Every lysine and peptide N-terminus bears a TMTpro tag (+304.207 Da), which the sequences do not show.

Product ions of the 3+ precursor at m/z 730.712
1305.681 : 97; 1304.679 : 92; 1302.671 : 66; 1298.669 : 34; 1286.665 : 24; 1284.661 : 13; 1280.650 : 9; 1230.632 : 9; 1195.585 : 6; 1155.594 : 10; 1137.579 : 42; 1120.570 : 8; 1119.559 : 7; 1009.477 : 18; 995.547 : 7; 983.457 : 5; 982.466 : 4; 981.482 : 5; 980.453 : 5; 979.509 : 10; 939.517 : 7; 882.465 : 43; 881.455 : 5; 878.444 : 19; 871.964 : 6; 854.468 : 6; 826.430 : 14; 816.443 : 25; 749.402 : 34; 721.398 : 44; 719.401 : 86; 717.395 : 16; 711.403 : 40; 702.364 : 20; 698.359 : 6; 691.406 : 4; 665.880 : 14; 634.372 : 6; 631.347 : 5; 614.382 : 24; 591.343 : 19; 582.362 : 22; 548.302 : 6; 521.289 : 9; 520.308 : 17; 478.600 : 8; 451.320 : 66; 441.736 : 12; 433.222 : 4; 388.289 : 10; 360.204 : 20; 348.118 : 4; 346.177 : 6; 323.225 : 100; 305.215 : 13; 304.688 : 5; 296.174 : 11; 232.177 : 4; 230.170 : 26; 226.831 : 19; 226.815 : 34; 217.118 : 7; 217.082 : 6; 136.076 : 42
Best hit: TNAQYISEYSDYK (99%)
Chemical formula: C86[13C]14H150N18[15N]4O32
Order not shown by the fragments: T1-N2, S7-E8, S10-D11
Identified fragments:
- imm(Y), 136.076
- cleaved tag, 305.215
- y1, 451.320
- b2, 520.308
- b3, 591.343
- y2, 614.382
- a4, 691.406
- y3-18, 711.403
- b4, 719.401
- y4, 816.443
- a5, 854.468
- b5, 882.465
- y5, 979.509
- b6, 995.547
- y7, 1195.585

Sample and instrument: Protease for the digest: trypsin. Instrument used: Orbitrap Fusion Lumos.